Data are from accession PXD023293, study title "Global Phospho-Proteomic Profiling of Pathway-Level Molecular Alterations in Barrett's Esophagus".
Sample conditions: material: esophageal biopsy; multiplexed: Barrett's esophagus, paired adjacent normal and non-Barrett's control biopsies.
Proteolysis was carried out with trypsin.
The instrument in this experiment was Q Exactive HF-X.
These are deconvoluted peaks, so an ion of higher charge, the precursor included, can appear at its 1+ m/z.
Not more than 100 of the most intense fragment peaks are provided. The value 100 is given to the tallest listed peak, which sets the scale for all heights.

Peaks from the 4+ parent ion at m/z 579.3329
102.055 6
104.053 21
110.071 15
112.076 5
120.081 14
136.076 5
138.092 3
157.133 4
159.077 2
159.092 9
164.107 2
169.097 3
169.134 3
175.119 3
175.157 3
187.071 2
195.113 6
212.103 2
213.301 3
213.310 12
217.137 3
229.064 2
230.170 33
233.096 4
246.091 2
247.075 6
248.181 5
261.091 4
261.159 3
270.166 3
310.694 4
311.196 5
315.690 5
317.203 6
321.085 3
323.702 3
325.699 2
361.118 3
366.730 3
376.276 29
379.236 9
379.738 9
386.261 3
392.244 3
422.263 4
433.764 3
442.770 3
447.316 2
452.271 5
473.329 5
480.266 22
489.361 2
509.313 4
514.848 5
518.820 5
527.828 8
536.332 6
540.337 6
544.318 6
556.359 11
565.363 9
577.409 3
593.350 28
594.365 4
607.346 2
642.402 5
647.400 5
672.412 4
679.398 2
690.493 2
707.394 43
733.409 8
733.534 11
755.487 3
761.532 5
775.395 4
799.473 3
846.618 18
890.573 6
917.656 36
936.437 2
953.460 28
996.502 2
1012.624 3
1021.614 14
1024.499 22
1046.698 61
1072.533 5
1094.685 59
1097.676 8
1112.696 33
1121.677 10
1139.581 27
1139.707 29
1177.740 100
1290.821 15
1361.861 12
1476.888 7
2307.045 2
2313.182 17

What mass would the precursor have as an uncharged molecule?
Take the m/z, subtract 1.00728, multiply what remains by 4, and you get 2313.302 Da.

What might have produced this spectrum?
[+229.1629]-SYLNMDAIMEAIK[+229.1629]K[+229.1629]
Certainty: confident, 99%
Could also be: none close

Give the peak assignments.
imm(E)	102.055
imm(M)	104.053
imm(Y)	136.076
DA-CO internal	159.077
DA internal	187.071
tag ion	230.170
ME-CO internal	233.096
NM internal	246.091
MD internal	247.075
ME internal	261.091
b1+	317.203
NMD internal	361.118
y1+	376.276
a2+	452.271
b2+	480.266
y5-H2O++	514.848
b3+	593.350
a4+	679.398
b4+	707.394
y2+	733.534
y3+	846.618
y4+	917.656
b6-NH3+	936.437
b6+	953.460
a7+	996.502
b7+	1024.499
y5+	1046.698
y6+	1177.740
y7+	1290.821
y8+	1361.861
y9+	1476.888

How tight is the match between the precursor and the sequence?
The m/z should be 579.3334 in theory, so the error is -0.9 ppm.

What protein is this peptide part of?
Propionyl-CoA carboxylase alpha chain, mitochondrial (PCCA, P05165), residues 120 to 133.

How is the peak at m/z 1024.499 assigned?
You are looking at b7+ at m/z 1024.499, which corresponds to the first 7 residues (SYLNMDA), charge 1+.

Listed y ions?
y1, y2, y3, y4, y5, y6, y7, y8 and y9.